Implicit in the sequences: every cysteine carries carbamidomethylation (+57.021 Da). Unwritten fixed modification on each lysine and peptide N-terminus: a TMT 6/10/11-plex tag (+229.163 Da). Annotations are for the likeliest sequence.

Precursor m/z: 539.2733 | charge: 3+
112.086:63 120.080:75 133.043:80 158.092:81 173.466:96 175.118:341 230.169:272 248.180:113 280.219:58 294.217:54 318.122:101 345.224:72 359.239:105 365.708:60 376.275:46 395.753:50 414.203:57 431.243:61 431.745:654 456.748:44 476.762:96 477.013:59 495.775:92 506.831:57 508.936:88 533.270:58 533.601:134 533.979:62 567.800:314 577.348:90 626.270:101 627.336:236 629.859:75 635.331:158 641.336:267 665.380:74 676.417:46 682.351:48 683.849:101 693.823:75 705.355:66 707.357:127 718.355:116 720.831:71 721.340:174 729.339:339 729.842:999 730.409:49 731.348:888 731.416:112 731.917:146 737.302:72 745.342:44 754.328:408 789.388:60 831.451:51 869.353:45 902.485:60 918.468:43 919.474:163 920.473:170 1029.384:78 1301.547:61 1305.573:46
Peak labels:
- R-NH3 immonium, 112.086
- F immonium, 120.080
- C(cam) immonium, 133.043
- y1-NH3, 158.092
- y1, 175.118
- whole tag, 230.169
- b1(2+), 294.217
- y2-NH3, 318.122
- b3(2+), 431.745
- b4(2+), 495.775
- precursor-H2O(3+), 533.270
- precursor-NH3(3+), 533.601
- b6(2+), 567.800
- y5, 626.270
- b7(2+), 641.336
- y6-NH3, 737.302
- y6, 754.328
- y7, 869.353
- y8, 1029.384
Proposed peptide: KCDQSGFCR (99%)
Formula: C61[13C]8H112N18[15N]2O20S2; Precursor error: -2.0 ppm; Intensity explained: 36%; Bonds covered: 7 of 8; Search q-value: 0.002; Protein's organism: Chaetomium thermophilum; Observed mass: 1614.798 Da
Probably mixed in: YGGQPVAR/2 at m/z 538.80, with y3 345.224, b4 635.331, b6 831.451, b7 902.485

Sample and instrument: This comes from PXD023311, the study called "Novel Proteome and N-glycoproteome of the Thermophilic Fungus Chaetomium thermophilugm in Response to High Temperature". Source organism: Thermochaetoides thermophila. The sample: strain: CGMCC 3.17990; material: mycelium; medium: CCM medium; time: 3 days growth; temperature: 30, 50 and 55 °C mixed in one TMT set; fraction: 12. The enzyme used for digestion was trypsin. The spectra come from Q Exactive Plus, and fragmentation was by HCD.